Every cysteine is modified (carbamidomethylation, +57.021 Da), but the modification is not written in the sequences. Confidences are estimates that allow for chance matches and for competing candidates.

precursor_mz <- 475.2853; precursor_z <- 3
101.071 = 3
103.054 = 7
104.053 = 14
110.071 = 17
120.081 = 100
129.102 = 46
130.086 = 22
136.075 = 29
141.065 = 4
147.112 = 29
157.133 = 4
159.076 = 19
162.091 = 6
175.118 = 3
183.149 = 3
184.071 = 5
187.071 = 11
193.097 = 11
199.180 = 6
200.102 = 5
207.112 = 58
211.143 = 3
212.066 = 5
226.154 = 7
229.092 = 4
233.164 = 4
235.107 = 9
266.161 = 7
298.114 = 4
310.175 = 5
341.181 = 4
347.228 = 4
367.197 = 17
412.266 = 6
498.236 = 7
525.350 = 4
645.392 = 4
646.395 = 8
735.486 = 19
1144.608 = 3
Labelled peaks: 147.112 (y1 +K), 412.266 (y3 +HK), 525.350 (y4 +I), 735.486 (y6 +PL), 229.092 (b2 +NN), 129.102 (y1-H2O), 130.086 (y1-NH3), 646.395 (y11-H2O++), 212.066 (b2-NH3), 298.114 (b3-H2O), 183.149 (IP-CO internal), 207.112 (SF-CO internal), 211.143 (IP internal), 235.107 (SF internal), 266.161 (HK internal), 110.071 (H immonium), 120.081 (F immonium)
Shortlist:
  NNSFIIPLIHKK: probable, 90%
Monoisotopic mass: 1422.8347 Da; Intensity explained: 66%; Cleavages seen: 5 of 11; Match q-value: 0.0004; From protein: Mediator of RNA polymerase II transcription subunit 14 (PF3D7_0709300, Q8IBZ6); Organism: Plasmodium falciparum; Neutral mass: 1422.834 Da; Residues the ladder does not order: S3-I6, P7-L8, H10-K11

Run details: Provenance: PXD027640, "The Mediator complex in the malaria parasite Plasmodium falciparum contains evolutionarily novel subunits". The sample analysed here came from Plasmodium falciparum 3D7. Conditions of this sample: strain: 3D7; genotype: PfMed31 HA-tagged; treatment: bait: PfMed31-HA. Enzyme: trypsin. Instrument of acquisition: Q Exactive.